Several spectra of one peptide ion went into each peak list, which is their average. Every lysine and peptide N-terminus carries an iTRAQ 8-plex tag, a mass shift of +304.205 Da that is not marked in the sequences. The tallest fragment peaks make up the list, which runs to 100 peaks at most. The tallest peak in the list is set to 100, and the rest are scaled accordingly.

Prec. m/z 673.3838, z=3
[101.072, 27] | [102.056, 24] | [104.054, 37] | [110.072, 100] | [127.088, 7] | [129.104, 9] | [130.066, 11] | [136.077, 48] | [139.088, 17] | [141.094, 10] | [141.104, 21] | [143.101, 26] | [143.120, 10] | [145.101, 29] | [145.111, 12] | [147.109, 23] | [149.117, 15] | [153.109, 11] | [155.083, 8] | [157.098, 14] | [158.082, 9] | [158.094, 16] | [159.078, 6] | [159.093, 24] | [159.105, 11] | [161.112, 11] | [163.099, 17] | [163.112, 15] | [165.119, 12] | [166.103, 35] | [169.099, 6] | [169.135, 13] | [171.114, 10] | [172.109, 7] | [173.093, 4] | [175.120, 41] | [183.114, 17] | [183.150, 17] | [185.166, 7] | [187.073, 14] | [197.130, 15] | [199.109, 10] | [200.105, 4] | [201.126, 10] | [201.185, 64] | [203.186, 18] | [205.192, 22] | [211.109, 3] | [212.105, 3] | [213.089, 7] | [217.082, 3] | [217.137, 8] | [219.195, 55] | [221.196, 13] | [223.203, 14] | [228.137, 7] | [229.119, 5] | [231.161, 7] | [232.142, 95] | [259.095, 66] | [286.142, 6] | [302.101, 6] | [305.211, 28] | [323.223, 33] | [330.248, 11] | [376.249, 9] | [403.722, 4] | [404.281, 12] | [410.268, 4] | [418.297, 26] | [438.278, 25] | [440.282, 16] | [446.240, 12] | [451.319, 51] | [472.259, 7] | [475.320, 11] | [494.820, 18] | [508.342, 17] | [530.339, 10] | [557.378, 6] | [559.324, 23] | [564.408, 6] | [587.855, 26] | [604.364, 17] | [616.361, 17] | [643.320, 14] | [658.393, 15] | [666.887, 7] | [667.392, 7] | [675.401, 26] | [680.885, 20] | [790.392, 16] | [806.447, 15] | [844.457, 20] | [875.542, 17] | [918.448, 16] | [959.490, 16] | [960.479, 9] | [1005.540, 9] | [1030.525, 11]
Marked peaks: y2 at 232.142 | y1 at 175.120 | imm. M at 104.054 | cleaved tag at 305.211 | b8++ at 587.855 | b5++ at 438.278 | imm. E at 102.056 | y5 at 559.324 | b10++ at 680.885 | y8 at 844.457 | b6++ at 494.820 | b9++ at 616.361 | b5 at 875.542 | y9 at 959.490 | y1-NH3 at 158.094 | y6 at 658.393 | y4 at 446.240 | y10 at 1030.525 | b7++ at 530.339 | y9 13C at 960.479 | b1++ at 231.161 | parent-H2O+++ at 667.392 | b2-NH3 at 557.378 | int(GEV) at 286.142 | int(DGE) at 302.101
Putative peptide: RLIMGLADGEVLVDGR [0.99]
Modified residues: only the fixed ones
Molecular formula: C80[13C]7H152N25[15N]O26S
Monoisotopic mass: 2017.1297 Da
Explained intensity: 28%
From protein: 3-hydroxydecanoyl-[acyl-carrier-protein] dehydratase (fabA, P0A6Q3)
Taxon: Escherichia coli
Order not shown by the fragments: L2-G5, V13-D14

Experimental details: In terms of species, the sample is from Escherichia coli. Fragmentation technique: HCD.